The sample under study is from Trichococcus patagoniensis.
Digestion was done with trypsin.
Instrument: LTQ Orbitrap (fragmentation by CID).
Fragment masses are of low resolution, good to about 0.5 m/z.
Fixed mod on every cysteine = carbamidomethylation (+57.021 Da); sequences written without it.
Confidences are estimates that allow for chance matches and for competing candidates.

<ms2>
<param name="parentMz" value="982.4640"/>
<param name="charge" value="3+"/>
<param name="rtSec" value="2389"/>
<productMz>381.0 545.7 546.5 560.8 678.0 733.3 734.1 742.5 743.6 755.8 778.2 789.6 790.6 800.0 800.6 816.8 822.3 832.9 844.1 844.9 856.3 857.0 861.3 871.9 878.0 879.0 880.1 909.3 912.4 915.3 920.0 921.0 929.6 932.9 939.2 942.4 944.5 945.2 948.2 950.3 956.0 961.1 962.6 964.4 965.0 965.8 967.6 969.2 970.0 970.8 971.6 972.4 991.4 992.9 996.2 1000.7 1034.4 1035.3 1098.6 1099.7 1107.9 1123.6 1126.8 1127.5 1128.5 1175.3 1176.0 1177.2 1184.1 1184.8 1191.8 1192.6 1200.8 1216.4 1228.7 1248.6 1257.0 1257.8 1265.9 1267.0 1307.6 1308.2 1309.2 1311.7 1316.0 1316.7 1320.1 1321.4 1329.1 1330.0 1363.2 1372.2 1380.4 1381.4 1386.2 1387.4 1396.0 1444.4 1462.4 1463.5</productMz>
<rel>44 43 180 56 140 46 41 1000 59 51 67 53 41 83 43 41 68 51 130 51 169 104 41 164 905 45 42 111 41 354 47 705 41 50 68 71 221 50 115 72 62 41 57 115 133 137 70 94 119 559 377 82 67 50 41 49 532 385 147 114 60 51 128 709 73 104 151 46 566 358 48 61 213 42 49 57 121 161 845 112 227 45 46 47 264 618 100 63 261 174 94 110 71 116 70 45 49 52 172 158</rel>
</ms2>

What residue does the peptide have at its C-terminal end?
Arginine, i.e. R.

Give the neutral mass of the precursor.
Evaluating 3 × (m/z − 1.00728) gives 2944.370 Da.

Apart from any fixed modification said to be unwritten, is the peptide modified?
Modifications to report: none.

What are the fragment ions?
822.3 y7, 964.4 y9 +AA, 742.5 y13^2+, 800.0 y14^2+ +D, 856.3 y15^2+ +L, 921.0 y16^2+ +E, 1034.4 y18^2+ +LN, 1098.6 y19^2+ +K, 1184.1 y21^2+ +NG, 1265.9 y22^2+ +Y, 844.1 y22^3+, 1316.0 y23^2+ +T, 1380.4 y24^2+ +E, 944.5 y25^3+ +A, 878.0 b8, 1462.4 b13, 1200.8 b21^2+, 1329.1 b24^2+ +GAE, 1216.4 b11-H2O, 1444.4 b13-H2O, 1320.1 b24-H2O^2+, 1126.8 y20^2+ or b20-H2O^2+, 879.0 b8 13C, 1463.5 b13 13C

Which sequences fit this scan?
{"NAETYNGKLNELDEAYRAAFEGAENR": "firm, 99%"}